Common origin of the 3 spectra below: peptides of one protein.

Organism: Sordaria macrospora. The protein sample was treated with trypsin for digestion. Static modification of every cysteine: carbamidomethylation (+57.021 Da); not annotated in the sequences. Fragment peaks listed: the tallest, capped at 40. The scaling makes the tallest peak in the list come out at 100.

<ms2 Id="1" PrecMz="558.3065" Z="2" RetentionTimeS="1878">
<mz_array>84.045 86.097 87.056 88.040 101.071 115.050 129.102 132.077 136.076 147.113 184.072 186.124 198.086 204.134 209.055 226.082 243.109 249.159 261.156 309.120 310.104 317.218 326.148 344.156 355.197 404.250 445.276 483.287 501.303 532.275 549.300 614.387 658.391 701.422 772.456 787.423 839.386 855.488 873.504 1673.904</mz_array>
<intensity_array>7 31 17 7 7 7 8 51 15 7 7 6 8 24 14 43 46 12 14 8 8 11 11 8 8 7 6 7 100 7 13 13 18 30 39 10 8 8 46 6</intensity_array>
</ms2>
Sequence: NQTASLPSLGK
Confidence in the match: 0.99
Not ruled out: none in contention
Peaks accounted for: 501.303 [y5], 243.109 [b2], 873.504 [y9], 226.082 [b2-NH3], 772.456 [y8], 86.097 [immonium L/I], 701.422 [y7], 204.134 [y2], 87.056 [a1], 614.387 [y6], 549.300 [p-H2O^2+], 317.218 [y3], 326.148 [b3-H2O], 129.102 [y1-H2O], 344.156 [b3], 855.488 [y9-H2O], 355.197 [PSLG internal], 147.113 [y1], 404.250 [y4], 101.071 [immonium Q], 483.287 [y5-H2O], 84.045 [immonium Q-NH3], 186.124 [y2-H2O]

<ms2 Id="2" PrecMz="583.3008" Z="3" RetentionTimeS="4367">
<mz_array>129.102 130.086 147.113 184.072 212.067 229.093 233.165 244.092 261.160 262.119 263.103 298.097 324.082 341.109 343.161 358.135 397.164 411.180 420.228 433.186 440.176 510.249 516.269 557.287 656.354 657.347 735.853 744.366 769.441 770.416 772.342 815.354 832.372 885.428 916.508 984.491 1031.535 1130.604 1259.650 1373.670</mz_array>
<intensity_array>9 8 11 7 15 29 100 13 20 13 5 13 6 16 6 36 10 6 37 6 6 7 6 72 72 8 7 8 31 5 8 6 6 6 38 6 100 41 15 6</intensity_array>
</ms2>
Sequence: LFNNEVDFIVHCLK
Confidence in the match: 0.99
Not ruled out: none in contention
Peaks accounted for: 233.165 [a2], 1031.535 [y8], 557.287 [y4], 656.354 [y5], 1130.604 [y9], 916.508 [y7], 420.228 [y3], 358.135 [NNE internal], 769.441 [y6], 229.093 [NN internal], 261.160 [b2], 1259.650 [y10], 244.092 [NE internal], 298.097 [HC internal], 262.119 [FN internal], 147.113 [y1], 397.164 [VHC internal], 129.102 [y1-H2O], 744.366 [y12^2+], 130.086 [y1-NH3], 510.249 [IVHC internal], 516.269 [y8^2+], 411.180 [HCL internal], 343.161 [NEV internal], 815.354 [b7-NH3], 263.103 [DF internal]

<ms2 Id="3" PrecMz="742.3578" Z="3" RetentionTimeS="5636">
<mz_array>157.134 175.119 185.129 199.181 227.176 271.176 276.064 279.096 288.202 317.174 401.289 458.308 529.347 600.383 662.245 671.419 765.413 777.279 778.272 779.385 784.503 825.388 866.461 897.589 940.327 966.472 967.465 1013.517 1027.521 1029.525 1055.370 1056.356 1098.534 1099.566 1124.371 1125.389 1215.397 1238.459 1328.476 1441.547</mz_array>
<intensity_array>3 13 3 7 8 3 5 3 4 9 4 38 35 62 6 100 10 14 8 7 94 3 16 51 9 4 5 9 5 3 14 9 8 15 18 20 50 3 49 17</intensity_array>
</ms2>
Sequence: KCDEEDYDCIILAAAGLLR
Confidence in the match: 0.99
Not ruled out: none in contention
Peaks accounted for: 671.419 [y7], 784.503 [y8], 600.383 [y6], 897.589 [y9], 1215.397 [b9], 1328.476 [b10], 458.308 [y4], 529.347 [y5], 1441.547 [b11], 777.279 [b6], 1055.370 [b8], 175.119 [y1], 940.327 [b7], 227.176 [II internal], 199.181 [II-CO internal], 662.245 [b5], 276.064 [CD internal], 288.202 [y2], 401.289 [y3], 271.176 [y2-NH3], 185.129 [LA internal], 157.134 [LA-CO internal], 279.096 [DY internal]

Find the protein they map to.
Porphobilinogen deaminase (SMACR_07975, A0A8S8ZMP3).

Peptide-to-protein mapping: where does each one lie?
NQTASLPSLGK (51-61), LFNNEVDFIVHCLK (72-85), KCDEEDYDCIILAAAGLLR (167-185).

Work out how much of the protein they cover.
13%, that is 44 of 338 residues.